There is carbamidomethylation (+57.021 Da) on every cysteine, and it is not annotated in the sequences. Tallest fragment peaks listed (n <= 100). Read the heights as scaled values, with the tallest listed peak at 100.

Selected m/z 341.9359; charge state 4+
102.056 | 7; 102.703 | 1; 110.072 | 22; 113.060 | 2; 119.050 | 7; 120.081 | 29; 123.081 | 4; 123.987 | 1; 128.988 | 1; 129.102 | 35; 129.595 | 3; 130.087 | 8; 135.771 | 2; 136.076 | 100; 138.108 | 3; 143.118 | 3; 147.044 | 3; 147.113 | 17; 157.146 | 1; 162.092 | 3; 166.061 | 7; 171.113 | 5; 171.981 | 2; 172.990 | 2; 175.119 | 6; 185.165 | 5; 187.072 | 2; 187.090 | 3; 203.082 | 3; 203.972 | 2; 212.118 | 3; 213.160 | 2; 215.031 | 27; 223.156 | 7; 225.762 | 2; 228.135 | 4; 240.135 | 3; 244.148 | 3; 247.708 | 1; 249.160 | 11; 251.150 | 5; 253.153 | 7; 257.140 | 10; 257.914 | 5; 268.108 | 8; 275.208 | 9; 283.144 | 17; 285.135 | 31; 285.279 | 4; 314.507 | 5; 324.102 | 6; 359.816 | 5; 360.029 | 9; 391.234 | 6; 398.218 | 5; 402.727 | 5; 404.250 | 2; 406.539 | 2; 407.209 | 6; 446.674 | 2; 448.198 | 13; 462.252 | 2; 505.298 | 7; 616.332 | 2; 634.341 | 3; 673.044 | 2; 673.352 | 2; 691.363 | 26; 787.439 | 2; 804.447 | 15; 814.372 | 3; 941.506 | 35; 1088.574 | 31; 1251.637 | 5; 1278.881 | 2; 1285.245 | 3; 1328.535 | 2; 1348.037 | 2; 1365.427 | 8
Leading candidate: LYFHIGETEKK
Estimated confidence: secure
PTMs: none; Chemical formula: C64H97N15O18; Calculated mass: 1363.7136 Da; Precursor error: +0.7 ppm; Bond coverage: 10 of 10; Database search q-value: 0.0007; Source protein: Transmembrane emp24 domain-containing protein 9 (TMED9, Q9BVK6); Organism: Homo sapiens; Precursor neutral mass: 1363.714 Da
Assigned peaks:
* 102.056 = imm E
* 110.072 = imm H
* 120.081 = imm F
* 129.102 = y1-18
* 129.595 = y2-17^2+
* 130.087 = y1-17
* 136.076 = imm Y
* 138.108 = y2^2+
* 143.118 = internal IG-28
* 147.113 = y1
* 171.113 = internal IG
* 187.072 = internal GE
* 212.118 = y5^3+
* 223.156 = internal HI-28
* 244.148 = y4-18^2+
* 249.160 = a2
* 251.150 = internal HI
* 253.153 = y4^2+
* 257.140 = internal FH-28
* 275.208 = y2
* 285.135 = internal FH
* 314.507 = y8^3+
* 398.218 = internal FHI
* 402.727 = y7^2+
* 404.250 = y3
* 448.198 = internal YFH
* 462.252 = y8-18^2+
* 505.298 = y4
* 616.332 = y5-18
* 634.341 = y5
* 673.352 = y6-18
* 691.363 = y6
* 804.447 = y7
* 941.506 = y8
* 1088.574 = y9
* 1251.637 = y10

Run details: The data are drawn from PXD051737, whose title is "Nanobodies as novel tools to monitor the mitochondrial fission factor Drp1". The sample analysed here came from Homo sapiens. The sample: strain: HEK293; material: cell lysate pull-down (bound fraction); extract: nanotrap immunoprecipitation. Proteins were cut into peptides with trypsin. Measured on Q Exactive HF. Charge deconvolution was applied to those fragments whose charge was readable.